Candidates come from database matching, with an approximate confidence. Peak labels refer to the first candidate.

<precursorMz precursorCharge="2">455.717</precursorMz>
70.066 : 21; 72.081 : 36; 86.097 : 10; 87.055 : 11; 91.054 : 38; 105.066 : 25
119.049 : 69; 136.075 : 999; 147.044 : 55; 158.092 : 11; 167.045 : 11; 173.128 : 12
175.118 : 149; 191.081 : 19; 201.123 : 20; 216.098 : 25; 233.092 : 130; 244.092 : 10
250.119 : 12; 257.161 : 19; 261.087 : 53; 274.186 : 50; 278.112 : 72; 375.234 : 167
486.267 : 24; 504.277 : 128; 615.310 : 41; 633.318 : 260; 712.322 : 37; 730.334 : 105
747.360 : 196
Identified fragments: 175.118 y1 +R; 274.186 y2 +V; 375.234 y3 +T; 504.277 y4 +E; 633.318 y5 +E; 747.360 y6 +N; 278.112 b2 +YN; 158.092 y1-NH3; 257.161 y2-NH3; 486.267 y4-H2O; 615.310 y5-H2O; 730.334 y6-NH3; 261.087 b2-NH3; 250.119 a2; 173.128 internal TV-CO; 201.123 internal TV; 216.098 internal NE-CO; 244.092 internal NE; 72.081 immonium V; 87.055 immonium N; 136.075 immonium Y
Possible sequences: {"YNEETVR": "firm, 99%"}
Molecular formula: C38H59N11O15
Explained intensity: 85%
Cleavages seen: 6 of 6
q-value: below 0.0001
Order not shown by the fragments: none

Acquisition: The biological source of the sample is Mytilus edulis. The protein sample was treated with trypsin for digestion. Mass spectrometer used: Q Exactive.